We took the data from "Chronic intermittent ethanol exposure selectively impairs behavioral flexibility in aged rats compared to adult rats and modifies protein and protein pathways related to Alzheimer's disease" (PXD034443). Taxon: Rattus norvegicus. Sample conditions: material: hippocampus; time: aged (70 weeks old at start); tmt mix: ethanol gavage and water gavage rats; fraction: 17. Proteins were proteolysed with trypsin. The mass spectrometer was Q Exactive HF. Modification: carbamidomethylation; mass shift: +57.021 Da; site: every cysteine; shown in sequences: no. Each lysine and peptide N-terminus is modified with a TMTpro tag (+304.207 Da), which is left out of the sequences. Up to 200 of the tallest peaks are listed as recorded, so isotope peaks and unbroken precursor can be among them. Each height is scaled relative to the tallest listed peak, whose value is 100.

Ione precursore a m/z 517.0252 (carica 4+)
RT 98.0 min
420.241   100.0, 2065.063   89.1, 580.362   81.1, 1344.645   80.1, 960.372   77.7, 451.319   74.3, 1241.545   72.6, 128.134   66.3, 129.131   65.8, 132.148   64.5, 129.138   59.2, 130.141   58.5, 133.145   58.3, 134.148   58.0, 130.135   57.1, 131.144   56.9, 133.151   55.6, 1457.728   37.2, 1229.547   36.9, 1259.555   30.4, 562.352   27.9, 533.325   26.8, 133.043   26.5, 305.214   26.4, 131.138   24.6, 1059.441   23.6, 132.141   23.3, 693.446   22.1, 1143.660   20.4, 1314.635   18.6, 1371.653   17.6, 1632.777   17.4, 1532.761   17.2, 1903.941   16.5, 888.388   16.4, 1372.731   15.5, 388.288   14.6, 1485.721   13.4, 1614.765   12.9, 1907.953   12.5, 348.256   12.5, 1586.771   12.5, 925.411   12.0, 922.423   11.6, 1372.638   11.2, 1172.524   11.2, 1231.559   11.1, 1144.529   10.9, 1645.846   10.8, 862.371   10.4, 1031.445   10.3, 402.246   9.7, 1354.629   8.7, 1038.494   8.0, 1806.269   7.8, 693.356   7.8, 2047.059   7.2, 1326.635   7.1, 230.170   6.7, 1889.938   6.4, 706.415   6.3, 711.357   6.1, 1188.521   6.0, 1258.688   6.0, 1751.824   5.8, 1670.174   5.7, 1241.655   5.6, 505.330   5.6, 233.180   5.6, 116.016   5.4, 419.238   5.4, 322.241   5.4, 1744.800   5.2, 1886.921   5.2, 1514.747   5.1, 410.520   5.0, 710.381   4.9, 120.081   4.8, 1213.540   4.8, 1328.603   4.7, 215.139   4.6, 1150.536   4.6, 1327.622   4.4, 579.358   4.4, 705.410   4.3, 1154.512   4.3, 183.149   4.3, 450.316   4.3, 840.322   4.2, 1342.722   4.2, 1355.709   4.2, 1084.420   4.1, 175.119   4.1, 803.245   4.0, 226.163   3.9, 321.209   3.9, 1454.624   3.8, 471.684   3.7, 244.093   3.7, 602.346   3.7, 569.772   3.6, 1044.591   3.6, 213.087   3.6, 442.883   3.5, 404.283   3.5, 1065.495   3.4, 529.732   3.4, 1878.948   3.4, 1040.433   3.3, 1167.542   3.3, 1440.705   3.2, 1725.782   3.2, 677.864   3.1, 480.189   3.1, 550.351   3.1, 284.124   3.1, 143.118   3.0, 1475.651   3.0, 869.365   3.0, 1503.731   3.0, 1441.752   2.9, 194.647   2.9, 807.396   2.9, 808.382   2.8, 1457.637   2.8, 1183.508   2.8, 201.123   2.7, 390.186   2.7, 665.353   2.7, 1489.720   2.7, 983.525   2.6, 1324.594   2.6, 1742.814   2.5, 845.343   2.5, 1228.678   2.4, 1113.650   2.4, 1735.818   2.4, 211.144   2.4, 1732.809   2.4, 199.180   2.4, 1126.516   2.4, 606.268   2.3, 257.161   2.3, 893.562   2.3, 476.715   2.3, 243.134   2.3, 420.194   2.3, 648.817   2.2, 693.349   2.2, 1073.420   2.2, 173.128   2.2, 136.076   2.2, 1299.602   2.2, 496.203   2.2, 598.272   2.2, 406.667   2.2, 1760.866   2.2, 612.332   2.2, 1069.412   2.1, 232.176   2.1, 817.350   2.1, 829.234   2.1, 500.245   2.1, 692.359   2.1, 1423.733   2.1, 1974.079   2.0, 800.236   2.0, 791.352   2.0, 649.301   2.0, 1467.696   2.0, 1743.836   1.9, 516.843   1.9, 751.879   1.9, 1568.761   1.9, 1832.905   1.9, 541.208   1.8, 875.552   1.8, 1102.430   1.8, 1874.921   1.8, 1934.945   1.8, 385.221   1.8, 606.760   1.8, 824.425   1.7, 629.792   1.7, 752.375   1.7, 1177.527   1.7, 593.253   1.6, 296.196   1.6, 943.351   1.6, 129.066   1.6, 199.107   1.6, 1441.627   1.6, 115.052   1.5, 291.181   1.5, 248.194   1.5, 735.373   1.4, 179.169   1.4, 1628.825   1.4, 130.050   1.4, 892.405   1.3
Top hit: DICNDVLSLLEK and a calcium ion in place of two protons (+37.947 Da), position not fixed by the fragments
Est. probability: 0.90
Runners-up: n/a
Taxon: Rattus norvegicus
Interpreted peaks: 451.319 (y1), 226.163 (y1²⁺), 580.362 (y2), 693.446 (y3), 893.562 (y5), 1258.688 (y8), 1372.731 (y9), 1532.761 (y10), 1645.846 (y11), 420.241 (b1), 533.325 (b2), 693.356 (b3), 807.396 (b4), 960.372 (b5), 1059.441 (b6), 1172.524 (b7), 1259.555 (b8), 1372.638 (b9), 1485.721 (b10), 1614.765 (b11), 562.352 (y2-H2O), 875.552 (y5-H2O), 1241.655 (y8-NH3), 1355.709 (y9-NH3), 677.864 (y9-H2O²⁺), 1514.747 (y10-H2O), 1628.825 (y11-NH3), 943.351 (b5-NH3), 1154.512 (b7-H2O), 1241.545 (b8-H2O), 1354.629 (b9-H2O), 505.330 (a2), 1031.445 (a6), 1144.529 (a7), 1231.559 (a8), 1344.645 (a9), 1457.728 (a10), 1586.771 (a11), 173.128 (internal-LS-CO), 201.123 (internal-LS), 215.139 (internal-LE-CO), 243.134 (internal-LE), 133.043 (immonium C(cam)), 305.214 (intact tag), 128.134 (tag reporter), 129.131 (tag reporter), 129.138 (tag reporter), 130.135 (tag reporter), 130.141 (tag reporter), 131.138 (tag reporter), 131.144 (tag reporter), 132.141 (tag reporter), 132.148 (tag reporter), 133.145 (tag reporter), 133.151 (tag reporter), 134.148 (tag reporter)